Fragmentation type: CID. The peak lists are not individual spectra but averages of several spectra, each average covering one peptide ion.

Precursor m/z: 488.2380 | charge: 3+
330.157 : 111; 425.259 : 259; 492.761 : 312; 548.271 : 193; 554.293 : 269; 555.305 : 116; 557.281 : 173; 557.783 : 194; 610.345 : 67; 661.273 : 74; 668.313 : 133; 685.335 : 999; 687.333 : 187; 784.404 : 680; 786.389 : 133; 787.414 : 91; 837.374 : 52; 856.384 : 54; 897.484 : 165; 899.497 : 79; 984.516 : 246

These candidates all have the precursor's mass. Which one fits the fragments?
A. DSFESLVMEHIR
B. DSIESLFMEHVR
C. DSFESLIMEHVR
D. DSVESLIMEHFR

It is A, DSFESLVMEHIR. Matched b and y fragment ions: 8 for A, 0 for B, 5 for C and 0 for D.

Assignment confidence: secure, 99%
Identified fragments:
* 425.26 = y3
* 554.29 = y4
* 685.34 = y5
* 784.40 = y6
* 897.48 = y7
* 984.52 = y8
* 492.76 = y8²⁺
* 557.28 = y9²⁺
* 668.31 = y5-NH3
* 548.27 = y9-H2O²⁺
* 661.27 = b6-H2O
* 330.16 = ESL internal
* 555.31 = y4 13C
* 557.78 = y9²⁺ 13C